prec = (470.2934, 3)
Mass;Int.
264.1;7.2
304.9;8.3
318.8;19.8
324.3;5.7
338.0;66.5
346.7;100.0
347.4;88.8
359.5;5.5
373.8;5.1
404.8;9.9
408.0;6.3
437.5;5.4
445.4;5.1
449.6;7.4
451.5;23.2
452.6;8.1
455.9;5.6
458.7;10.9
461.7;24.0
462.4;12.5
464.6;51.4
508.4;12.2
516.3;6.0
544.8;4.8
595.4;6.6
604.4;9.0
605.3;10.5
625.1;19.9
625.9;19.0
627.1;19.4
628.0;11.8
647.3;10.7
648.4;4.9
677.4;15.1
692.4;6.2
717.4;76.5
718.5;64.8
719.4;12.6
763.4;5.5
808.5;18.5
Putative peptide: (tmtpro)-ELGLPSGK(tmtpro) - highly likely
Mods: a TMTpro tag on the N-terminus and a TMTpro tag on K8 | Formula: C51[13C]14H111N11[15N]4O18 | Matched intensity: 37% | Backbone bonds with an ion: 4 of 7 | Residues the ladder does not order: E1-G3, G7-K8
Peaks accounted for: 346.7 is y4^2, 717.4 is b4, 464.6 is parent-18^3, 451.5 is y1 or b6^2, 508.4 is y2, 604.4 is b3, 595.4 is y3, 408.0 is b5^2, 692.4 is y4, 359.5 is b4^2

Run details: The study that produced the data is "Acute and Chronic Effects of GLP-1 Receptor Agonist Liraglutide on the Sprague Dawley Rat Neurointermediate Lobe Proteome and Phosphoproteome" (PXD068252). Organism: Rattus norvegicus. Sample conditions: material: neurointermediate lobe of pituitary; strain: Sprague Dawley; fraction: 12. Enzymatic digestion was performed using trypsin. Fragmentation: CID; instrument: Orbitrap Fusion Lumos. Fragment m/z values are accurate only to about 0.5.